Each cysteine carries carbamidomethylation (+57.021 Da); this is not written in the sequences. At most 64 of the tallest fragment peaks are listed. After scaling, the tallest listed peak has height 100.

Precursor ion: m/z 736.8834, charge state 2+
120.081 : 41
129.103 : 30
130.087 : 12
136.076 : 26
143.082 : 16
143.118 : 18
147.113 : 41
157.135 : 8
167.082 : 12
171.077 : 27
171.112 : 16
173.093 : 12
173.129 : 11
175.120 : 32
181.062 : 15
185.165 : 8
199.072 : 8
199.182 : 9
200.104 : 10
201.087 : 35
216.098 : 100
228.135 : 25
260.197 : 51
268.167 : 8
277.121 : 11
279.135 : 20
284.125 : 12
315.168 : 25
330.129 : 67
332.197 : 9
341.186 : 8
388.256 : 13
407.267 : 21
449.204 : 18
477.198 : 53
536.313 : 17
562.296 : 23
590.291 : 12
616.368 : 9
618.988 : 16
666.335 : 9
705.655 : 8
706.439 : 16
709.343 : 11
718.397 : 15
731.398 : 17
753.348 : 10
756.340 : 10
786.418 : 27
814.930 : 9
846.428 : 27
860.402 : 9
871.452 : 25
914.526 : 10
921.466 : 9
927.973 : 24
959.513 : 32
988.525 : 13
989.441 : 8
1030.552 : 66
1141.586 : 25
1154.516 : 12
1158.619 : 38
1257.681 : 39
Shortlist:
- SQVQALDDEVGALK (99%)
Monoisotopic mass: 1471.7518 Da; Precursor mass error: +0.3 ppm; Bonds covered: 10 of 13; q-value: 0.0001; From protein: Multimerin-2 (MMRN2, Q9H8L6); Residues: 566-579
Labelled peaks: 129.103 -> y1-18, 130.087 -> y1-17, 147.113 -> y1, 199.072 -> b2-17, 216.098 -> b2, 228.135 -> internal VGA, 260.197 -> y2, 315.168 -> b3, 388.256 -> y4, 616.368 -> y6, 731.398 -> y7, 846.428 -> y8, 959.513 -> y9, 1030.552 -> y10, 1141.586 -> y11-17, 1158.619 -> y11, 1257.681 -> y12

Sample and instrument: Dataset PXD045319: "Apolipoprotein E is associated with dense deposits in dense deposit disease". The sample material stems from Homo sapiens. Sample details: material: laser-microdissected glomeruli (FFPE kidney biopsy). The digesting enzyme was trypsin.